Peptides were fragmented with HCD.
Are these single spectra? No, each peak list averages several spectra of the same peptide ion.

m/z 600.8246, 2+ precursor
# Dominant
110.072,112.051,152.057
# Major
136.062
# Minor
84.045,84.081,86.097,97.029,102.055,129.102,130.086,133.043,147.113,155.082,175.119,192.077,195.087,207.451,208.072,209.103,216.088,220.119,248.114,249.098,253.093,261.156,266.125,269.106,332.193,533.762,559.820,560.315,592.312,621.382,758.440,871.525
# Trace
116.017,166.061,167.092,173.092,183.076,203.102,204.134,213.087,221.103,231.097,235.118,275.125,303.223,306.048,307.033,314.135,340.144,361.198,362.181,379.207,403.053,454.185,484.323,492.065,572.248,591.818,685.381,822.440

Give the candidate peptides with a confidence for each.
QHIHHLIM[Oxidation]R (high)

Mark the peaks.
immonium H (110.07), y6-CH4SO (758.44), b2-NH3 (249.10), y1 (175.12), immonium Q-NH3 (84.05), b2-H2O (248.11), y5-CH4SO (621.38), immonium L/I (86.10), y7-CH4SO (871.53), b2 (266.13), precursor-NH3^2 (592.31), y6 (822.44), b3-H2O (361.20), y5 (685.38), precursor-H2O^2 (591.82), b3-NH3 (362.18), y4-CH4SO (484.32), b3 (379.21)

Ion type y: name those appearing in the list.
y1, y5 and y6.